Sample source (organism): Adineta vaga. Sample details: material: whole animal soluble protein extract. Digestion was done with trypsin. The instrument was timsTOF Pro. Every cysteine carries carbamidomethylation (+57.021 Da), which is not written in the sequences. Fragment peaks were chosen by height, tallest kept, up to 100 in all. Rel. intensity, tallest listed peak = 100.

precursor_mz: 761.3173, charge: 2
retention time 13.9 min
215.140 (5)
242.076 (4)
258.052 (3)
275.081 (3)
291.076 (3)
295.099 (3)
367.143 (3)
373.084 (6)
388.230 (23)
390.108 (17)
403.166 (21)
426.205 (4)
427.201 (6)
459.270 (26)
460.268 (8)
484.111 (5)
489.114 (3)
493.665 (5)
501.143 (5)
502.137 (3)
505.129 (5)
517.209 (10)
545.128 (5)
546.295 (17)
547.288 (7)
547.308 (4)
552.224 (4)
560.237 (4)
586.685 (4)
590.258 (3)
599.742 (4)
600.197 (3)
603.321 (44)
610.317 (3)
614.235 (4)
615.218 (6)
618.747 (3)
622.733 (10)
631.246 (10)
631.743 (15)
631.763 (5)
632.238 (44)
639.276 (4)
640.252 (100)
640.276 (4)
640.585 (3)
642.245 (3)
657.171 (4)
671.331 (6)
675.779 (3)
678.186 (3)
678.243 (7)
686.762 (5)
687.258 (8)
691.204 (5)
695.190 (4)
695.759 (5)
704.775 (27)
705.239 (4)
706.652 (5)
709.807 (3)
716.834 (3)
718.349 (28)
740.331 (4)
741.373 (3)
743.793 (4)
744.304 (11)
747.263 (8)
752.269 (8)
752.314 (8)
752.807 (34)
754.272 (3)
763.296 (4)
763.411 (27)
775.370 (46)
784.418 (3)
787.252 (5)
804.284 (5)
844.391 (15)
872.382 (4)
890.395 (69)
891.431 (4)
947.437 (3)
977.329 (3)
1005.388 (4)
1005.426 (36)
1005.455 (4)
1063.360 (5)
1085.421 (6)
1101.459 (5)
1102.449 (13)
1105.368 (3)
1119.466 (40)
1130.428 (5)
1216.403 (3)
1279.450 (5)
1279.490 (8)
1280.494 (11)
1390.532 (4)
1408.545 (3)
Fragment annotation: 640.252 (y12²⁺), 890.395 (y9), 775.370 (y8), 603.321 (y6), 632.238 (b5), 1119.466 (y11), 1005.426 (y10), 752.807 (prec-NH3²⁺), 718.349 (y7), 704.775 (y13²⁺), 459.270 (y4), 388.230 (y3), 403.166 (b3), 546.295 (y5), 390.108 (int(CND)), 631.743 (y12-NH3²⁺), 1102.449 (y11-NH3), 1280.494 (y12 isotope), 631.246 (y12-H2O²⁺), 517.209 (b4), 752.314 (prec-H2O²⁺), 747.263 (b6), 1279.490 (y12), 1101.459 (y11-H2O), 787.252 (b7-NH3), 1063.360 (b10), 695.759 (y13-H2O²⁺), 804.284 (b7), 215.140 (a2), 872.382 (y9-H2O), 560.237 (y11²⁺), 1390.532 (y13-H2O), 275.081 (int(CN)), 1408.545 (y13)
Assignment: IECNDN[+0.9840]GDGSANVR (confidence 99%)
PTMs: deamidation on N6
Formula: C57H92N20O27S
Theoretical neutral mass: 1520.6161 Da
Intensity explained: 68%
Measured neutral mass: 1520.620 Da